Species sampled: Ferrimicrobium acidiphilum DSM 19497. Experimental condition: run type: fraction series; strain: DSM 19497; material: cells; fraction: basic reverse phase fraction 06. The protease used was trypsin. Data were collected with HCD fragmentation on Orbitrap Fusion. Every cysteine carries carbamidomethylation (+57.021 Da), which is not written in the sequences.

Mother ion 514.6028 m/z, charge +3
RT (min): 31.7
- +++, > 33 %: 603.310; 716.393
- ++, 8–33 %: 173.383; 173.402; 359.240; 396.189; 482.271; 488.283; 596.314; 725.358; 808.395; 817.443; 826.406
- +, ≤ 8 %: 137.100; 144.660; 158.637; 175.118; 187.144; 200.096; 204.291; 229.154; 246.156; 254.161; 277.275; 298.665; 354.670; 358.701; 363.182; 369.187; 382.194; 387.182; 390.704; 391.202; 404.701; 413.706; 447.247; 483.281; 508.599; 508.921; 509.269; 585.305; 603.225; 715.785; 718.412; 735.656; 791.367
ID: RPDLNETIDELAR
Match confidence: 0.99
Modified residues: none
Chemical formula: C64H108N20O24
Precursor mass error: +1.3 ppm
Share of listed intensity explained: 72%
Organism: Ferrimicrobium acidiphilum
Measured neutral mass: 1540.787 Da
Residues whose order the peaks leave open: R1-P2
Annotation: y1 (175.118); y2 (246.156); y3 (359.240); y4 (488.283); y5 (603.310); y6 (716.393); y6²⁺ (358.701); y7 (817.443); b2 (254.161); b3 (369.187); b4 (482.271); b5 (596.314); b6 (725.358); b6²⁺ (363.182); b7 (826.406); b7²⁺ (413.706); b6-NH3²⁺ (354.670); b7-H2O (808.395); b7-H2O²⁺ (404.701); parent-H2O³⁺ (508.599); parent-NH3³⁺ (508.921)